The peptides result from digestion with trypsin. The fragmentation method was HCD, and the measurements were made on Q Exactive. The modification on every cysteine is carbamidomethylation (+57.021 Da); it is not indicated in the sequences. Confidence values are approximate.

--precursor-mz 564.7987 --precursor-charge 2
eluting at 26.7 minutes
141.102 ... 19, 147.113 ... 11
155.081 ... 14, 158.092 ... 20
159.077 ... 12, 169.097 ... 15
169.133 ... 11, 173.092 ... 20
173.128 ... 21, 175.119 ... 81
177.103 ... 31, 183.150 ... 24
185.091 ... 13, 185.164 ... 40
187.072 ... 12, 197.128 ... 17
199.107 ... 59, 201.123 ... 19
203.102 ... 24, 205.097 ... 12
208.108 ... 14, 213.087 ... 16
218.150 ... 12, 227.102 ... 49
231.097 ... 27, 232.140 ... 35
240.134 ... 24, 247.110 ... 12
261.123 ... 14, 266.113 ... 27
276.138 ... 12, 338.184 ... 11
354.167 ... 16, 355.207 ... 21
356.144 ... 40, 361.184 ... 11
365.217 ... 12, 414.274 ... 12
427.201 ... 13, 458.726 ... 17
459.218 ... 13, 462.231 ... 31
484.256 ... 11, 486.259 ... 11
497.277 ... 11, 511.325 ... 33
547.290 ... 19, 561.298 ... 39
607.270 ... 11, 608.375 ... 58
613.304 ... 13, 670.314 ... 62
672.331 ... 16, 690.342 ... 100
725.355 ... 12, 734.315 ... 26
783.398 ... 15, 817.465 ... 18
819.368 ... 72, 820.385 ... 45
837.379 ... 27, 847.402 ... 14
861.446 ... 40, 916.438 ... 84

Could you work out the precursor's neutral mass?
That works out to 1127.583 Da: (m/z − 1.00728) × 2.

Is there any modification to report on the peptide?
Negative.

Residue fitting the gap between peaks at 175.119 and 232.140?
With a residue mass of 57.021, glycine (G) matches the gap of 57.021.

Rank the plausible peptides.
1. VLPEEVTEGR, 99%

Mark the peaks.
- 158.092: y1-17
- 175.119: y1
- 185.164: a2
- 232.140: y2
- 356.144: int PEE
- 361.184: y3
- 458.726: y8^2
- 462.231: y4
- 561.298: y5
- 672.331: y6-18
- 690.342: y6
- 916.438: y8

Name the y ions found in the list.
y1, y2, y3, y4, y5, y6 and y8.